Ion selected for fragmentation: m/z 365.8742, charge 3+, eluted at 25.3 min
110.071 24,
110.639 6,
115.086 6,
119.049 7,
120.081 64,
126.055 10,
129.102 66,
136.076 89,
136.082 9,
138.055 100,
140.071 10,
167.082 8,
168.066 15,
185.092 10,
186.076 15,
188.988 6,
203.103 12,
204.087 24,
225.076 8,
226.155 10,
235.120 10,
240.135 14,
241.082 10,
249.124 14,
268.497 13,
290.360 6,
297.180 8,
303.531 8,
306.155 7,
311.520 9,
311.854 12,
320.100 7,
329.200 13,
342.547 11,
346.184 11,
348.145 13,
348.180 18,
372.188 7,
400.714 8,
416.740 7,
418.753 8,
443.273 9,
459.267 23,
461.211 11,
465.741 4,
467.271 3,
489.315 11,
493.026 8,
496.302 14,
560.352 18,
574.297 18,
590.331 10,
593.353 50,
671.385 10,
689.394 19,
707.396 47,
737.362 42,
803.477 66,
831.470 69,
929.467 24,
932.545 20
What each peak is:
immonium H	110.071
immonium Y	136.076
y5^2+	297.180
y8^3+	311.520
b3-NH3	372.188
y4	496.302
y5	593.353
y6	707.396
y8	932.545
Possible identities:
1. YPKNPHLRA (99%)
Mods: none
Error: +2.1 ppm
Matched intensity: 23%
Bonds covered: 4 of 8
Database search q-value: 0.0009
Taxon: Homo sapiens
Precursor neutral mass: 1094.601 Da

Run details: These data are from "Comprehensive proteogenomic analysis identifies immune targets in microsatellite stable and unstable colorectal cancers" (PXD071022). The material is from Homo sapiens. Sample details: material: primary tumor tissue (large intestine); clinical group: mucinous adenocarcinoma; extract: HLA class I peptides (W6/32 immunoprecipitation). Peptides analyzed as is, no protease digest. The mass spectrometer was Orbitrap Ascend.